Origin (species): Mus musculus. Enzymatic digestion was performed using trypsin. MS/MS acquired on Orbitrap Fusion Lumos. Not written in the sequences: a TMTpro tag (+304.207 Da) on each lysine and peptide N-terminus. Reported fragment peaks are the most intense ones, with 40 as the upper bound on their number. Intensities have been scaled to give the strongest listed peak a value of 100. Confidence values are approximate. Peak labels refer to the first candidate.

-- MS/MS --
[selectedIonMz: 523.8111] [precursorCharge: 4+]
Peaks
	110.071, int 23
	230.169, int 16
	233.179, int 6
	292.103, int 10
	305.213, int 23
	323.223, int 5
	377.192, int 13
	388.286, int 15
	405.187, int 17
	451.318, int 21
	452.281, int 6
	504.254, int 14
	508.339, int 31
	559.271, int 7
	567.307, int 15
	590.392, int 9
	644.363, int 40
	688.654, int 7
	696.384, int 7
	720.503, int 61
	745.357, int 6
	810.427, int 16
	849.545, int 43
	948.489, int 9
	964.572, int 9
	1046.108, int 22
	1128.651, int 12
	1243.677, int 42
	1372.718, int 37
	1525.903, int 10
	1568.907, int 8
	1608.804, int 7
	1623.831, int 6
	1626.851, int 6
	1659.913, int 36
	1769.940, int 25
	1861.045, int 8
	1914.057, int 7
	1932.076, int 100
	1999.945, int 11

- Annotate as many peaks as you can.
  y3 720.50, y4 849.55, b5 1243.68, b6 1372.72, cleaved tag 305.21, y1 451.32, b2 567.31, b4 1128.65, y7 1525.90, y2-NH3 590.39, y5 964.57, b1 452.28

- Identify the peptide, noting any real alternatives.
    FDKEDEIRK: 99%

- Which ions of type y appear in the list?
  y1, y3, y4, y5 and y7.

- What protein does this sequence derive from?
  Stalled ribosome sensor GCN1 (Gcn1, E9PVA8), residues 1135 to 1143.